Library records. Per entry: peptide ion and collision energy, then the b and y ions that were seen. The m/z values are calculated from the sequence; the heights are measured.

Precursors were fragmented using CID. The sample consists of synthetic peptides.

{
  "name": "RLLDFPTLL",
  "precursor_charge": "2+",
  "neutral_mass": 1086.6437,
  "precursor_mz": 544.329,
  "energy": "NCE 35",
  "ms2": [[245.186, 132, "y2"], [249.655, 3, "b4(2+)"], [270.192, 12, "b2"], [323.190, 3, "b5(2+)"], [346.234, 8, "y3"], [371.716, 18, "b6(2+)"], [383.277, 30, "b3"], [422.240, 101, "b7(2+)"], [443.286, 235, "y4"], [478.782, 1000, "b8(2+)"], [498.303, 159, "b4"], [590.355, 61, "y5"], [645.372, 280, "b5"], [705.382, 18, "y6"], [742.425, 19, "b6"], [818.466, 6, "y7"], [843.472, 321, "b7"], [956.556, 264, "b8"]]
}

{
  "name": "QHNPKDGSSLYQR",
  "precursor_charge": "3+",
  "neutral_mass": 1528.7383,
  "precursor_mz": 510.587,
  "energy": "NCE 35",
  "ms2": [[152.092, 2, "y2(2+)"], [175.119, 72, "y1"], [190.587, 4, "b3(2+)"], [239.114, 11, "b4(2+)"], [266.125, 55, "b2"], [290.166, 49, "y4(2+)"], [303.161, 175, "b5(2+)"], [303.178, 175, "y2"], [333.682, 52, "y5(2+)"], [360.675, 22, "b6(2+)"], [377.198, 36, "y6(2+)"], [380.168, 124, "b3"], [389.186, 15, "b7(2+)"], [405.709, 11, "y7(2+)"], [432.702, 91, "b8(2+)"], [463.222, 52, "y8(2+)"], [466.241, 891, "y3"], [476.218, 70, "b9(2+)"], [477.220, 72, "b4"], [527.270, 148, "y9(2+)"], [532.760, 58, "b10(2+)"], [575.796, 976, "y10(2+)"], [579.325, 323, "y4"], [605.315, 123, "b5"], [614.291, 28, "b11(2+)"], [632.818, 1000, "y11(2+)"], [666.357, 330, "y5"], [678.321, 45, "b12(2+)"], [720.342, 11, "b6"], [753.389, 91, "y6"], [777.364, 16, "b7"], [810.410, 388, "y7"], [864.396, 6, "b8"], [925.437, 334, "y8"], [1053.532, 5, "y9"], [1064.512, 1, "b10"], [1150.585, 1, "y10"], [1355.634, 1, "b12"]]
}

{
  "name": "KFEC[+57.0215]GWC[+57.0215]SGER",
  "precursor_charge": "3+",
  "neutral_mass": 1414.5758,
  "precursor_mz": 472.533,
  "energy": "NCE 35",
  "ms2": [[138.589, 1, "b2(2+)"], [175.119, 29, "y1"], [181.095, 3, "y3(2+)"], [203.110, 1, "b3(2+)"], [224.611, 41, "y4(2+)"], [276.171, 33, "b2"], [283.126, 16, "b4(2+)"], [304.162, 23, "y2"], [304.626, 222, "y5(2+)"], [311.636, 9, "b5(2+)"], [361.183, 173, "y3"], [397.666, 64, "y6(2+)"], [404.676, 1000, "b6(2+)"], [405.213, 1000, "b3"], [426.177, 89, "y7(2+)"], [448.215, 708, "y4"], [484.691, 338, "b7(2+)"], [506.192, 101, "y8(2+)"], [528.207, 162, "b8(2+)"], [556.718, 18, "b9(2+)"], [565.244, 74, "b4"], [570.714, 42, "y9(2+)"], [608.246, 583, "y5"], [621.239, 11, "b10(2+)"], [622.265, 96, "b5"], [644.248, 33, "y10(2+)"], [794.325, 9, "y6"], [808.345, 109, "b6"], [851.346, 8, "y7"], [968.375, 29, "b7"]]
}